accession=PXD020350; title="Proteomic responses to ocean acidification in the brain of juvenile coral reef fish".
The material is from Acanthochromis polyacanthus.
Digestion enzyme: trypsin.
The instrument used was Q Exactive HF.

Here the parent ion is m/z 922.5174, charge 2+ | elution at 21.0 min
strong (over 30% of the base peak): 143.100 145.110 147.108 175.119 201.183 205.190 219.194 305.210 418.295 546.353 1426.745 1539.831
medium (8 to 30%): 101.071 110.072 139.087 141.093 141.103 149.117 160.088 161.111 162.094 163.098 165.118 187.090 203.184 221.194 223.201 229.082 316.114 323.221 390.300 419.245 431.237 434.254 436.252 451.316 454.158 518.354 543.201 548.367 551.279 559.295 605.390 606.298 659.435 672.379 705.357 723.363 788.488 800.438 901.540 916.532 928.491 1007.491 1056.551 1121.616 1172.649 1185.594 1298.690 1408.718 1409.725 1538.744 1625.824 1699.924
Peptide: (itraq8)-LQLEQQQLQQQR
Confidence: 99%
Other candidates: none close
Calculated monoisotopic mass: 1843.0219 Da
Error: -0.9 ppm
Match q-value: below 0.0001
Taxon: Acanthochromis polyacanthus
Neutral mass: 1843.020 Da
What each peak is:
175.119	y1+
431.237	y3+
559.295	y4+
672.379	y5+
800.438	y6+
928.491	y7+
1056.551	y8+
1185.594	y9+
1298.690	y10+
1426.745	y11+
418.295	b1+
546.353	b2+
659.435	b3+
788.488	b4+
916.532	b5+
1172.649	b7+
1408.718	y11-H2O+
1409.725	y11-NH3+
705.357	y11-NH3++
390.300	a1+
518.354	a2+
101.071	immonium Q
305.210	intact tag